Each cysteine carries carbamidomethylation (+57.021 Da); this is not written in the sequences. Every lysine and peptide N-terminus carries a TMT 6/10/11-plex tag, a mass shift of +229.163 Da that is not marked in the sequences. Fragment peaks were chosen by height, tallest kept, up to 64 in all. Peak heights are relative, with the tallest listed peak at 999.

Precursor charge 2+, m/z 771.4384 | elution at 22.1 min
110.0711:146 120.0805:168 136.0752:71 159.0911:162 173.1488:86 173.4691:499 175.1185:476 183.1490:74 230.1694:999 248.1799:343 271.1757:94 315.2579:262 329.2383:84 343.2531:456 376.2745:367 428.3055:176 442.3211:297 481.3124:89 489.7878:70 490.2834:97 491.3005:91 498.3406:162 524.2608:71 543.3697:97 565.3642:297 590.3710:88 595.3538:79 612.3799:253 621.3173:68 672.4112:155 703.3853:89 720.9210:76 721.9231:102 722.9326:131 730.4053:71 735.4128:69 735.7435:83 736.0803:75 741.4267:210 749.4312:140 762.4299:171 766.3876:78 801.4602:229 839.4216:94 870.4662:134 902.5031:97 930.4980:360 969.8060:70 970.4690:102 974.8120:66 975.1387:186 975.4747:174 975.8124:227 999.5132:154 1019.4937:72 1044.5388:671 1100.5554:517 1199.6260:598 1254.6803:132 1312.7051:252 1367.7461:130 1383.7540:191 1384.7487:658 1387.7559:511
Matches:
1) LVTEEENPIIR [0.99]
Modifications: only the fixed ones; Calculated mass: 1540.8664 Da; Precursor mass error: -2.7 ppm; Cleavages seen: 9 of 10; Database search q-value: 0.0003; From protein: Zn(2)-C6 fungal-type domain-containing protein (CTHT_0033660, G0S5U6); Taxon: Chaetomium thermophilum; Order taken from the database: P8-I9
Annotated peaks: {"y1": 175.1185, "intact tag": 230.1694, "y2-NH3": 271.1757, "a1": 315.2579, "b1": 343.2531, "b2": 442.3211, "y4-NH3": 481.3124, "y4": 498.3406, "b3": 543.3697, "y5-NH3": 595.3538, "y5": 612.3799, "b4": 672.4112, "y6": 741.4267, "parent-H2O++": 762.4299, "b5": 801.4602, "y7": 870.4662, "a6": 902.5031, "b6": 930.4980, "y8": 999.5132, "b7": 1044.5388, "y9": 1100.5554, "y10": 1199.6260, "b9": 1254.6803, "b10": 1367.7461}

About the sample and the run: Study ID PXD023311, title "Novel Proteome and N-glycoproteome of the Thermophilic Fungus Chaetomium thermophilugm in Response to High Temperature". In terms of species, the sample is from Thermochaetoides thermophila. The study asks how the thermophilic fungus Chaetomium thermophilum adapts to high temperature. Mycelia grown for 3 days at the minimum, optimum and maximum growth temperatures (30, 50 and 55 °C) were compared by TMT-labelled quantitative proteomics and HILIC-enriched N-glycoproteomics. The peptides come from proteins digested with trypsin. Recorded with HCD fragmentation (instrument: Q Exactive Plus).